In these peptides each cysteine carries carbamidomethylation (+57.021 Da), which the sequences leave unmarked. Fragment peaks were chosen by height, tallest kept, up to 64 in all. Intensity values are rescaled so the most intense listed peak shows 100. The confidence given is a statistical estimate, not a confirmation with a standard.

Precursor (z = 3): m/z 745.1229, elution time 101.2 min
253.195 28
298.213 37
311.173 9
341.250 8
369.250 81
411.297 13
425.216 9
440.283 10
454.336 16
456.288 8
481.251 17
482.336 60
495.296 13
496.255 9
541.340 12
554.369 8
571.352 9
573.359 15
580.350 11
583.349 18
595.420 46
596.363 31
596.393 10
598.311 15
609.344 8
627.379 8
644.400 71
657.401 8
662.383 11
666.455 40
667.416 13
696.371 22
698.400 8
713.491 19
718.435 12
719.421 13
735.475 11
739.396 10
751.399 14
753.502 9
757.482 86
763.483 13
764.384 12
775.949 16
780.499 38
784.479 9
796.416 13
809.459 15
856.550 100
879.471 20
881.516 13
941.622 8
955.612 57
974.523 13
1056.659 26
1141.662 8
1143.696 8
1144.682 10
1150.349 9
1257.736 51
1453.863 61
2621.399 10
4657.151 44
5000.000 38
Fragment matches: y5+ 573.359; y6+ +A 644.400; y7+ +I 757.482; y8+ +V 856.550; y9+ +V 955.612; y10+ +T 1056.659; y11+ +S 1143.696; y12+ +N 1257.736; y14+ +PV 1453.863; b3+ +AII 298.213; b4+ +A 369.250; b5+ +I 482.336; b6+ +I 595.420; b7+ +A 666.455; b8+ +N 780.499; y6-NH3+ 627.379; y14-H2O++ 718.435; y15-NH3++ 775.949; b8-NH3+ 763.483; a5+ 454.336; int(NPV) 311.173; int(IIAI) 411.297; int(NPVN) 425.216
Peptide: AIIAIIANPVNSTVVIAAEILK
Probability: 0.99
Modifications: none
Theoretical neutral mass: 2232.3457 Da
Mass error: +0.5 ppm
Intensity explained: 60%
Bonds covered: 14 of 21

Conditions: The sample derives from Adineta vaga. Conditions of this sample: material: whole animal soluble protein extract. Enzymatic digestion was performed using trypsin. Data were collected on timsTOF Pro.